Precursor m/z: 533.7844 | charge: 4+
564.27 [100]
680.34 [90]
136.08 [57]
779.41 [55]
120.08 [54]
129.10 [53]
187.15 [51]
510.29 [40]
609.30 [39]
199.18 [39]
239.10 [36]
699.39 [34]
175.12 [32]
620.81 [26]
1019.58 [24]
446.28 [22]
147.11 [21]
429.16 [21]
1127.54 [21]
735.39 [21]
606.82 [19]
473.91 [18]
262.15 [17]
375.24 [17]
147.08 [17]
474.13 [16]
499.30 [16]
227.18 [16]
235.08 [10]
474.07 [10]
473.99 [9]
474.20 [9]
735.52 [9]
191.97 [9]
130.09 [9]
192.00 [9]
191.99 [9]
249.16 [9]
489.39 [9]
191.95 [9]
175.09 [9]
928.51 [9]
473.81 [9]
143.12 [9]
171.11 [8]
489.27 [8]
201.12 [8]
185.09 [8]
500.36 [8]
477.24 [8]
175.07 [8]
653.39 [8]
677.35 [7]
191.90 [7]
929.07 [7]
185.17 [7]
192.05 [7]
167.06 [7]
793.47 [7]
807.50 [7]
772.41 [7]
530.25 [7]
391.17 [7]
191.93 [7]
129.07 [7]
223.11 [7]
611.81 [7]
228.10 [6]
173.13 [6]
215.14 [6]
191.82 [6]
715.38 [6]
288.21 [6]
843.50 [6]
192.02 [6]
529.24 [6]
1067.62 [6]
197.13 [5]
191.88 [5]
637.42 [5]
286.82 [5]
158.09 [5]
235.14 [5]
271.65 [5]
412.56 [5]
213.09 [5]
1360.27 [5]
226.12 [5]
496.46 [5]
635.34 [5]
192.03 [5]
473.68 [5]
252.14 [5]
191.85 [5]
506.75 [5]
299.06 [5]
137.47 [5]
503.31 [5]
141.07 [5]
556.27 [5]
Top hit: RKVDEAPSEDLLVAM(+31.99)ALSR
Reliability: 90%
Calculated mass: 2131.0943 Da | Precursor error: +6.6 ppm | Species: Homo sapiens | Precursor neutral mass: 2131.108 Da | Stretches of unproven order: R1-D4, E5-A6, P7-E9
Assigned peaks: b10++ 564.27 | y6 680.34 | y7 779.41 | y5 609.30 | b6 699.39 | y1 175.12 | b11++ 620.81 | y4 446.28 | internal PSED 429.16 | b10 1127.54 | y2 262.15 | y3 375.24 | b4 499.30 | b12++ 677.35 | b11-H2O++ 611.81 | y1-NH3 158.09 | b9++ 506.75

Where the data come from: The origin of the sample is Homo sapiens. Experimental condition: strain: HEK293T; material: cells; treatment: untreated; extract: tandem affinity purification (streptavidin and S-protein beads). Peptides were generated by digestion with trypsin. Note that the data were acquired on Q Exactive with HCD fragmentation.